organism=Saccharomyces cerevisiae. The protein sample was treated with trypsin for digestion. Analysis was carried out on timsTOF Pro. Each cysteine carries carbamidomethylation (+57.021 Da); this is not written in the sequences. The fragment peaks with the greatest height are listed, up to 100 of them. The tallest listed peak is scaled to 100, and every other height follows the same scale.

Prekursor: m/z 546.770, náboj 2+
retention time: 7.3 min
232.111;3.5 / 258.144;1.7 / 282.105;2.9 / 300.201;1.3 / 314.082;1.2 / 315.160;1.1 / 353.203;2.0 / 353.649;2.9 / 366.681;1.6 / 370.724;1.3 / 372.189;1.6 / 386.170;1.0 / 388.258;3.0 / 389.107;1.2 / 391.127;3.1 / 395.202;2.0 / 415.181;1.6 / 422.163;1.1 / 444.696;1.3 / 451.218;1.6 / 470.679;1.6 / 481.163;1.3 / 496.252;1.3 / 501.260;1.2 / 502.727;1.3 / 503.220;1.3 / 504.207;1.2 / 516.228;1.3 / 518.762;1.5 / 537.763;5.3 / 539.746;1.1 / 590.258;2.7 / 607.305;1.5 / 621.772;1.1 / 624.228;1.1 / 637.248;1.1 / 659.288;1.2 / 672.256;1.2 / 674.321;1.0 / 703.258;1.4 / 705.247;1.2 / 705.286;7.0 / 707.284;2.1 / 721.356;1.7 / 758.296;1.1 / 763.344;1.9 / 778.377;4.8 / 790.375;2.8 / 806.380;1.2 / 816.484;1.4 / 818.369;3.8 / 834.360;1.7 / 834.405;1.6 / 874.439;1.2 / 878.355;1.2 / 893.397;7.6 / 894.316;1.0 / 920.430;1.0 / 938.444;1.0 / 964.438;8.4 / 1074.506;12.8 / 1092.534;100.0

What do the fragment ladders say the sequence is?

Precursor m/z = 546.770, charge = 2+, neutral mass = 1091.525 Da.

Reading the y ions from the C-terminus, with water plus a proton (19.018) as the start:
y? 388.258: +369.240 = an open gap
y? 721.356: +333.098 = a gap (could be M(+15.99) + W, in either order)
y? 778.377: +57.021 = G
y? 893.397: +115.020 = D
y? 964.438: +71.041 = A
From the last y ion up to MH+: 128.09 = K

b series, read from the N-terminus, beginning at a proton (1.007):
b? 315.160: +314.153 = a gap (could be Q + W, in either order)
b? 372.189: +57.029 = G
b? 590.258: +218.069 = a gap (could be A + M(+15.99), or M + S, in either order)
b? 705.286: +115.028 = D
b? 818.369: +113.083 = L/I
From the last b ion to the whole peptide (MH+ - H2O): 256.15 = a gap (could be K + Q, in either order)

Reading, N- to C-terminus: KADG{218.069}DL{256.15} (unresolved stretches are given as masses). Each L may be isoleucine.

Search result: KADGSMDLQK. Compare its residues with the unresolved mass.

218.069: SM, 218.073 by calculation
256.15: QK, 256.154 by calculation
Total: 1091.528 Da calculated, 1091.525 Da from the precursor.

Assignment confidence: almost certain, 99%
Annotated peaks:
ion	m/z
y2-NH3	258.144
b3	315.160
b4	372.189
y3	388.258
int DGSM	391.127
precursor-H2O++	537.763
b6	590.258
b7	705.286
y6	721.356
y7	778.377
a8	790.375
b8	818.369
y8	893.397
y9	964.438
precursor	1092.534